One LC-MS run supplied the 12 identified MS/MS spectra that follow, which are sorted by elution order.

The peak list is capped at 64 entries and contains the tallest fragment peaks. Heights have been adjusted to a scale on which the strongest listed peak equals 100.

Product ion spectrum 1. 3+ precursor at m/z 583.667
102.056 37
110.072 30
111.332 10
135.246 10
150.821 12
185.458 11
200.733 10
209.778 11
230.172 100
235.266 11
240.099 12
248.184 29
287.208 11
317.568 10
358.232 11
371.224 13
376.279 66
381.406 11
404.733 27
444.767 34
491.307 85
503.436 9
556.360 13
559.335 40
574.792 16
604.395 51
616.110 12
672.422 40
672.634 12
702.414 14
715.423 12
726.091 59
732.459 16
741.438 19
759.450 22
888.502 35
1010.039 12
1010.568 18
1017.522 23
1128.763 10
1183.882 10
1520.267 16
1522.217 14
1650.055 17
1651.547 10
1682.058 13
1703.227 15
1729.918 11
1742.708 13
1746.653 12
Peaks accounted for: 102.056 [imm E], 230.172 [whole tag], 376.279 [y_1], 491.307 [y_2], 559.335 [b_3], 604.395 [y_3], 672.422 [b_4], 715.423 [y_4-NH3], 732.459 [y_4], 741.438 [b_5-H2O], 759.450 [b_5], 888.502 [b_6]
Possible peptides:
1) [TMT6plex]-ISELSEEQIDK[TMT6plex]	99%
PTMs: a TMT 6/10/11-plex tag on the N-terminus and a TMT 6/10/11-plex tag on K11

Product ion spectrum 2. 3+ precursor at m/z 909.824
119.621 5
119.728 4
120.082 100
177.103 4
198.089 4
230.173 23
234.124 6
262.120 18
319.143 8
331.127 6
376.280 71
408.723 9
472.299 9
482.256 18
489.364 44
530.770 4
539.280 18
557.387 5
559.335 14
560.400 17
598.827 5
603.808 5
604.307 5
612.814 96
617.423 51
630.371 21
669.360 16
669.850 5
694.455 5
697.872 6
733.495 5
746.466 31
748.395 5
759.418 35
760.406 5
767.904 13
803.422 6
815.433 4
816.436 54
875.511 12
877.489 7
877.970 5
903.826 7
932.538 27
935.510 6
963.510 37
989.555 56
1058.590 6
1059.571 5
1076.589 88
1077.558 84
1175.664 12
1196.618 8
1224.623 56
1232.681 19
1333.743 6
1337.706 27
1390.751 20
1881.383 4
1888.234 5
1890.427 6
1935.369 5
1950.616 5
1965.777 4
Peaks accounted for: 120.082 [imm F], 230.173 [whole tag], 234.124 [internal FN-CO], 262.120 [internal FN], 319.143 [internal GFN], 331.127 [internal SGGE], 376.280 [y_1], 472.299 [b_2], 489.364 [y_2], 559.335 [b_3], 560.400 [y_3], 617.423 [y_4], 630.371 [b_4], 746.466 [y_5], 759.418 [b_5], 816.436 [b_6], 875.511 [y_6], 903.826 [precursor-H2O+++], 932.538 [y_7], 935.510 [a_7], 963.510 [b_7], 989.555 [y_8], 1059.571 [y_9-NH3], 1076.589 [y_9], 1077.558 [b_8], 1175.664 [y_10], 1196.618 [a_9], 1224.623 [b_9], 1232.681 [y_11], 1333.743 [y_12], 1337.706 [b_10], 1390.751 [y_13]
Possible peptides:
1) [TMT6plex]-ELSAEGFNFIGTGVSGGEEGALK[TMT6plex]	98%
PTMs: a TMT 6/10/11-plex tag on the N-terminus and a TMT 6/10/11-plex tag on K23

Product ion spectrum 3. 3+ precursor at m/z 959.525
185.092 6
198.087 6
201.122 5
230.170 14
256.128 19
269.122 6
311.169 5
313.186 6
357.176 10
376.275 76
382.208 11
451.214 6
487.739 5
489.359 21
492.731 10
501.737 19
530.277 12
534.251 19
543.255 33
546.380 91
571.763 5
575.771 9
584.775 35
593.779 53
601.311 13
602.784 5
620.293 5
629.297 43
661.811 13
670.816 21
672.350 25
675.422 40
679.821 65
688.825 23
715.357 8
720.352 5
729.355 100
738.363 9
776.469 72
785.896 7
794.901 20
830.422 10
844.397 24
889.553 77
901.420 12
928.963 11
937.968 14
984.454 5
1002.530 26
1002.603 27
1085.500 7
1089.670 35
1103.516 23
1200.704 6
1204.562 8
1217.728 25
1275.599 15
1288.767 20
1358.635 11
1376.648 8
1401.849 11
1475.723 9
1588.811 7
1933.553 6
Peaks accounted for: 201.122 [internal TV], 230.170 [whole tag], 313.186 [internal LAQ], 376.275 [y_1], 489.359 [y_2], 530.277 [b_3], 546.380 [y_3], 601.311 [b_4], 672.350 [b_5], 675.422 [y_4], 776.469 [y_5], 844.397 [b_7], 889.553 [y_6], 901.420 [b_8], 984.454 [b_9-H2O], 1085.500 [b_10-H2O], 1089.670 [y_8], 1103.516 [b_10], 1200.704 [y_9-NH3], 1204.562 [b_11], 1217.728 [y_9], 1275.599 [b_12], 1288.767 [y_10], 1358.635 [b_13-H2O], 1376.648 [b_13], 1401.849 [y_11], 1475.723 [b_14], 1588.811 [b_15]
Possible peptides:
1) [TMT6plex]-ANDAAGDGTTTATVLAQSIITEGLK[TMT6plex]	90%
PTMs: a TMT 6/10/11-plex tag on the N-terminus and a TMT 6/10/11-plex tag on K25

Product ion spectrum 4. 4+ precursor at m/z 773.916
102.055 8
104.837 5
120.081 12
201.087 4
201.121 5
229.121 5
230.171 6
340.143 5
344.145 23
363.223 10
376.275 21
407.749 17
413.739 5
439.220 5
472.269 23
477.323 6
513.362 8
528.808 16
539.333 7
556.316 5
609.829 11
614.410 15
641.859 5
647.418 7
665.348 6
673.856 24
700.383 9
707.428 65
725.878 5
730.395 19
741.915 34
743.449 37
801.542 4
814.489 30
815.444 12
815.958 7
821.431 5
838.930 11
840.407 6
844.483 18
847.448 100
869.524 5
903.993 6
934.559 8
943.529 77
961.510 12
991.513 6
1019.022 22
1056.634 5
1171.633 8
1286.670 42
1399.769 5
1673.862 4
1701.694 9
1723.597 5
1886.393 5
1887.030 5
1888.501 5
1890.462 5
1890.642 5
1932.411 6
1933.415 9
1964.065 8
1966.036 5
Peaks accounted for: 102.055 [imm E], 120.081 [imm F], 201.087 [internal EA], 201.121 [internal SI], 230.171 [whole tag], 344.145 [internal LDD], 376.275 [y_1], 513.362 [b_3], 539.333 [y_2], 609.829 [y_8++], 614.410 [b_4], 641.859 [y_9-CH4SO++], 665.348 [y_9-NH3++], 673.856 [y_9++], 707.428 [y_4], 730.395 [y_10++], 743.449 [b_5], 814.489 [b_6], 838.930 [y_12-NH3++], 844.483 [y_5], 847.448 [y_12++], 903.993 [y_13++], 943.529 [b_7], 961.510 [y_14++], 991.513 [y_6], 1019.022 [y_15++], 1056.634 [b_8], 1171.633 [b_9], 1286.670 [b_10], 1399.769 [b_11]
Possible peptides:
1) [TMT6plex]-GLLTEAELDDIFSIQNLM[Oxidation]HPAYK[TMT6plex]	90%
PTMs: a TMT 6/10/11-plex tag on the N-terminus, oxidation on M18 and a TMT 6/10/11-plex tag on K23

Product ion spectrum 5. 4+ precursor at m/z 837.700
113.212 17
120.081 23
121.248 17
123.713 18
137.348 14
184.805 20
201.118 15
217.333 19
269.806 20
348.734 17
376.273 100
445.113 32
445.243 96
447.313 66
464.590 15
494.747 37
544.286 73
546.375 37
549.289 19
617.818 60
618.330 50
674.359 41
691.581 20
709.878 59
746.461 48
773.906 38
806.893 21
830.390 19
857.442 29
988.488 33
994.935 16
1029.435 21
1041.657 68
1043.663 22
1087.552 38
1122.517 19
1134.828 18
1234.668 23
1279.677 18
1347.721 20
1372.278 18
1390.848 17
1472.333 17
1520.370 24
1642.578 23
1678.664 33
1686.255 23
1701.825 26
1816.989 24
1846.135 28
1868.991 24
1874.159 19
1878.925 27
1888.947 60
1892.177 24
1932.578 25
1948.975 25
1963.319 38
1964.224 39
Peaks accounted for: 120.081 [imm F], 376.273 [y_1], 447.313 [y_2], 546.375 [y_3], 746.461 [y_5], 857.442 [b_7], 988.488 [b_8], 1041.657 [y_8], 1087.552 [b_9], 1347.721 [b_11]
Possible peptides:
1) [TMT6plex]-AALEGADMVFIAAGMGGGTGTGAAPVVAEVAK[TMT6plex]	90%
PTMs: a TMT 6/10/11-plex tag on the N-terminus and a TMT 6/10/11-plex tag on K32

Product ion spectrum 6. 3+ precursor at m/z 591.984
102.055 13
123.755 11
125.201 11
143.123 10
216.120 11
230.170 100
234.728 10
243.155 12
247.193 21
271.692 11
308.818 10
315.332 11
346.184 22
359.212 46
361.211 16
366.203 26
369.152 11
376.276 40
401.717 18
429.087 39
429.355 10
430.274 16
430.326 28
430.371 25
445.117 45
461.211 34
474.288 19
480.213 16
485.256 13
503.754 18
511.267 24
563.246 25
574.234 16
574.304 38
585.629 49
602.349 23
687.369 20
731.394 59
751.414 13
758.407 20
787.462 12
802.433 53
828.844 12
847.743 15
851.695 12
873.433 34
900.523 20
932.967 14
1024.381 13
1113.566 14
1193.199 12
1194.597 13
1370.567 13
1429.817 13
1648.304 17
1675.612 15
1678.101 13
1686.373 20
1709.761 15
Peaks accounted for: 102.055 [imm E], 230.170 [whole tag], 346.184 [y_3], 361.211 [b_1], 461.211 [y_4], 474.288 [b_2], 574.304 [y_5], 602.349 [b_3], 687.369 [y_6], 731.394 [b_4], 758.407 [y_7], 802.433 [b_5], 873.433 [y_8]
Possible peptides:
1) [TMT6plex]-MLQEAVDALLDNGR	90%
PTMs: a TMT 6/10/11-plex tag on the N-terminus

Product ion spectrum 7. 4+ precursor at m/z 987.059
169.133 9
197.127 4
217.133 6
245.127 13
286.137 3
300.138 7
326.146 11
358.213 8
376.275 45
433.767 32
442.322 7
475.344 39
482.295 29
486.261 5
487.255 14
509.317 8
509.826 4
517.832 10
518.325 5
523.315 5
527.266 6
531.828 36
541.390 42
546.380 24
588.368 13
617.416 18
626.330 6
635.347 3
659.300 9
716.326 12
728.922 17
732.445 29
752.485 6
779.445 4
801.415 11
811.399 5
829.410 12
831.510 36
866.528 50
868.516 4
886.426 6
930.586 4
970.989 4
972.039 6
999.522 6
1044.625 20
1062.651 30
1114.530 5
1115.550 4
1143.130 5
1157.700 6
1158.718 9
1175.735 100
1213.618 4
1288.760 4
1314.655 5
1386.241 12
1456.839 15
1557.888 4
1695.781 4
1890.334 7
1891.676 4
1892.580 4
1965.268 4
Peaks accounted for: 169.133 [internal VP-CO], 197.127 [internal VP], 217.133 [internal PF-CO], 245.127 [internal PF], 286.137 [internal DGI], 300.138 [internal PAM], 326.146 [internal PNN], 358.213 [y_5-NH3++], 376.275 [y_1], 442.322 [b_2], 475.344 [y_2], 487.255 [internal PFIE], 527.266 [internal PAMIN], 541.390 [b_3], 546.380 [y_3], 617.416 [y_4], 626.330 [internal PAMINV], 635.347 [internal PNNPVI], 659.300 [internal PFIEGD], 728.922 [y_12++], 732.445 [y_5], 752.485 [b_5], 779.445 [y_13++], 831.510 [y_6], 866.528 [b_6], 930.586 [y_7], 1044.625 [y_8], 1062.651 [b_8], 1157.700 [y_9], 1175.735 [b_9], 1456.839 [y_12], 1557.888 [y_13]
Possible peptides:
1) [TMT6plex]-LVVPNNPVIPFIEGDGIGIDVTPAMINVVDAAVK[TMT6plex]	90%
PTMs: a TMT 6/10/11-plex tag on the N-terminus and a TMT 6/10/11-plex tag on K34

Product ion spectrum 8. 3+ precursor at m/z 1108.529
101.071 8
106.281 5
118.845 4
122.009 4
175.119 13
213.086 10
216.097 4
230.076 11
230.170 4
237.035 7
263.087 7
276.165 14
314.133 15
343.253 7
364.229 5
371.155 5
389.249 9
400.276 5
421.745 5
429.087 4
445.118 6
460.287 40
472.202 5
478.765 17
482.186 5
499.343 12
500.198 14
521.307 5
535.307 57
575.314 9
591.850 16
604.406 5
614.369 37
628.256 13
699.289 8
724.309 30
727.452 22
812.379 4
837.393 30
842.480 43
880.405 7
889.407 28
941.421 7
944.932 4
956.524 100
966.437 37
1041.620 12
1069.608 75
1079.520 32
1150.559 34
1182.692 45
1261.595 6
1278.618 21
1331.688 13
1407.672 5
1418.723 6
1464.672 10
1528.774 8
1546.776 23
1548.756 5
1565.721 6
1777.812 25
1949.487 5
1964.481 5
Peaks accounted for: 101.071 [imm Q], 175.119 [y_1], 213.086 [internal PD], 216.097 [internal SQ], 230.076 [internal DN], 230.170 [whole tag], 237.035 [internal C[+45.9877]S], 263.087 [internal LC[+45.9877]], 276.165 [y_2], 314.133 [internal PDT], 343.253 [b_1], 371.155 [internal PDTG], 389.249 [y_3], 400.276 [b_2], 460.287 [y_4], 499.343 [b_3], 500.198 [internal PDTGE], 575.314 [y_5], 614.369 [b_4], 628.256 [internal PDTGEQ], 724.309 [y_6], 727.452 [b_5], 837.393 [y_7], 842.480 [b_6], 880.405 [y_16-H2O++], 889.407 [y_16++], 944.932 [y_17-NH3++], 956.524 [b_7], 966.437 [y_8], 1069.608 [b_8], 1079.520 [y_9], 1150.559 [y_10], 1182.692 [b_9], 1261.595 [y_11-NH3], 1278.618 [y_11], 1331.688 [b_10], 1418.723 [b_11], 1464.672 [y_13], 1528.774 [b_12-H2O], 1546.776 [b_12], 1565.721 [y_14], 1777.812 [y_16]
Possible peptides:
1) [+229.1629]-LGVDIDNLLC[+45.9877]SQPDTGEQALEIC[+45.9877]DALTR	90%

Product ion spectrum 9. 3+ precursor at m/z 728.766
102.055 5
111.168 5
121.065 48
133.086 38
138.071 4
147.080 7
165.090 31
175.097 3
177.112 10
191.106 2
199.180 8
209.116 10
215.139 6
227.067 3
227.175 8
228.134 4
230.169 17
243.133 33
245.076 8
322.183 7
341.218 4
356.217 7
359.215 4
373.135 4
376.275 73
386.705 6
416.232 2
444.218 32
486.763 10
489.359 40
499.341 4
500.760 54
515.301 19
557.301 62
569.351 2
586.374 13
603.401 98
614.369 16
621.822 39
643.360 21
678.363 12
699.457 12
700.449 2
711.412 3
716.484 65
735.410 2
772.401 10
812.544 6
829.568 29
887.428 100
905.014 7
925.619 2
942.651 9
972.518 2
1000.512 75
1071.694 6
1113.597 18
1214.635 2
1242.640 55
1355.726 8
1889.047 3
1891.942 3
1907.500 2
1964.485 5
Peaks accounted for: 102.055 [imm E], 199.180 [internal IL-CO], 215.139 [internal LE-CO], 227.067 [internal ED-H2O], 227.175 [internal IL], 228.134 [internal VQ], 230.169 [whole tag], 243.133 [internal LE], 245.076 [internal ED], 341.218 [internal LLN], 356.217 [internal ILE], 359.215 [b_1], 373.135 [internal QED], 376.275 [y_1], 416.232 [b_2], 489.359 [y_2], 515.301 [b_3], 586.374 [y_3-NH3], 603.401 [y_3], 643.360 [b_4], 699.457 [y_4-NH3], 716.484 [y_4], 772.401 [b_5], 812.544 [y_5-NH3], 829.568 [y_5], 887.428 [b_6], 925.619 [y_6-NH3], 942.651 [y_6], 972.518 [a_7], 1000.512 [b_7], 1071.694 [y_7], 1113.597 [b_8], 1242.640 [b_9], 1355.726 [b_10]
Possible peptides:
1) [TMT6plex]-EGVQEDILEILLNLK[TMT6plex]	90%
PTMs: a TMT 6/10/11-plex tag on the N-terminus and a TMT 6/10/11-plex tag on K15

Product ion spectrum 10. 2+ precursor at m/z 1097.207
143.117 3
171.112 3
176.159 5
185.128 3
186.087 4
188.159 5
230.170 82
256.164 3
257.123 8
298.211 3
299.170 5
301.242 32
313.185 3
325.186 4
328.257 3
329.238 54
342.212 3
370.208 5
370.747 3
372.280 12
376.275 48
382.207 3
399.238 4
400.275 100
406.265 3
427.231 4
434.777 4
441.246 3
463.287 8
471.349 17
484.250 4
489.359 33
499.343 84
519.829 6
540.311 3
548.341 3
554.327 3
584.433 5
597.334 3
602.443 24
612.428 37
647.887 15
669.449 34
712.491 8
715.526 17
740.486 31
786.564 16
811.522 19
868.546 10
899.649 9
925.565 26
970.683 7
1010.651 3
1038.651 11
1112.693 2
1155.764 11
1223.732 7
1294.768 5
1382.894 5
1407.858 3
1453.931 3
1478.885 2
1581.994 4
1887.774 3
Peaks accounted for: 143.117 [internal AV-CO], 171.112 [internal AV], 185.128 [internal AL], 186.087 [internal GQ], 230.170 [whole tag], 256.164 [internal ALA], 257.123 [internal GQA], 298.211 [internal LAL], 299.170 [internal IGQ], 301.242 [a_1], 313.185 [internal QAL], 329.238 [b_1], 370.208 [internal IGQA], 372.280 [a_2], 376.275 [y_1], 400.275 [b_2], 471.349 [a_3], 489.359 [y_2], 499.343 [b_3], 584.433 [y_3-H2O], 602.443 [y_3], 612.428 [b_4], 669.449 [b_5], 712.491 [a_6], 715.526 [y_4], 740.486 [b_6], 786.564 [y_5], 811.522 [b_7], 868.546 [b_8], 899.649 [y_6], 925.565 [b_9], 970.683 [y_7], 1010.651 [a_10], 1038.651 [b_10], 1155.764 [y_9], 1223.732 [b_12], 1294.768 [b_13], 1382.894 [y_12], 1407.858 [b_14], 1453.931 [y_13], 1478.885 [b_15], 1581.994 [y_15]
Possible peptides:
1) [TMT6plex]-VAVLGAAGGIGQALALLLK[TMT6plex]	90%
PTMs: a TMT 6/10/11-plex tag on the N-terminus and a TMT 6/10/11-plex tag on K19

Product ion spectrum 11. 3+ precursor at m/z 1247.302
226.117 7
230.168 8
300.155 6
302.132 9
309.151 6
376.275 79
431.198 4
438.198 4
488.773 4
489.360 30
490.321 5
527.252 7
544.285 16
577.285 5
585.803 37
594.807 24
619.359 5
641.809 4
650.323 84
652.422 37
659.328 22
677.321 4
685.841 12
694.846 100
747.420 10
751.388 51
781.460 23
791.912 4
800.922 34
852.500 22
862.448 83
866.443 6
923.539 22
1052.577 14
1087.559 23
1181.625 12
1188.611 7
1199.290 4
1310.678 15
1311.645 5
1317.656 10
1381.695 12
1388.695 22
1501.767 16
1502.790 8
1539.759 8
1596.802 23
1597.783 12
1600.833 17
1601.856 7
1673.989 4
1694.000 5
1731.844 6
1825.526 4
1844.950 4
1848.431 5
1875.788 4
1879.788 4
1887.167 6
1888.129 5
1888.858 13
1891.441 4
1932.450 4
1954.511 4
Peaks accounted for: 226.117 [internal PQ], 230.168 [whole tag], 300.155 [internal IGE], 302.132 [internal TEA], 376.275 [y_1], 431.198 [internal MIGE], 489.360 [y_2], 490.321 [b_2], 619.359 [b_3], 652.422 [y_3], 747.420 [b_4], 781.460 [y_4], 852.500 [y_5], 862.448 [b_5], 923.539 [y_6], 1052.577 [y_7], 1087.559 [b_7], 1181.625 [y_8], 1188.611 [b_8], 1310.678 [y_9], 1317.656 [b_9], 1381.695 [y_10], 1388.695 [b_10], 1501.767 [b_11], 1539.759 [y_12], 1596.802 [y_13], 1600.833 [b_12], 1844.950 [b_14]
Possible peptides:
1) [TMT6plex]-LFEQDPQTEAIVMIGEIGGTAEEEAAEYIK[TMT6plex]	90%
PTMs: a TMT 6/10/11-plex tag on the N-terminus and a TMT 6/10/11-plex tag on K30

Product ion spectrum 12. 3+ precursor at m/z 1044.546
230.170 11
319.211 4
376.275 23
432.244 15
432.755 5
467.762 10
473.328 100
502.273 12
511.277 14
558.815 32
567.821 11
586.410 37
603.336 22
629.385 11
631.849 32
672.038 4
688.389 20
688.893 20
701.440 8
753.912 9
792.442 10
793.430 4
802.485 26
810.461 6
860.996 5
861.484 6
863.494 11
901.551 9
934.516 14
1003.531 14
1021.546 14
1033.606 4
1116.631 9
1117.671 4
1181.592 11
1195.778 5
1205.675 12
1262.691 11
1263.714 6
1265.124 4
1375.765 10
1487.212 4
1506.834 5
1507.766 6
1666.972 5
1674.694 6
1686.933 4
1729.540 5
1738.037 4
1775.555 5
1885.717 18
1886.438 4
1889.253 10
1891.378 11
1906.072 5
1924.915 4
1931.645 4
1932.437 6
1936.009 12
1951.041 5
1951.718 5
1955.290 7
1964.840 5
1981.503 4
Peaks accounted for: 230.170 [whole tag], 376.275 [y_1], 473.328 [y_2], 586.410 [y_3], 629.385 [b_4], 701.440 [y_4], 792.442 [b_5], 802.485 [y_5], 863.494 [b_6], 901.551 [y_6], 934.516 [b_7], 1003.531 [b_8-H2O], 1021.546 [b_8], 1116.631 [b_9-H2O], 1181.592 [y_8], 1205.675 [b_10], 1262.691 [b_11], 1375.765 [b_12], 1506.834 [b_13], 1951.041 [b_17]
Possible peptides:
1) [+229.1629]-SALQYAASIAGLMITTEC[+45.9877]MVTDLPK[+229.1629]	90%

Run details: The protease here was trypsin. Fragmentation: HCD.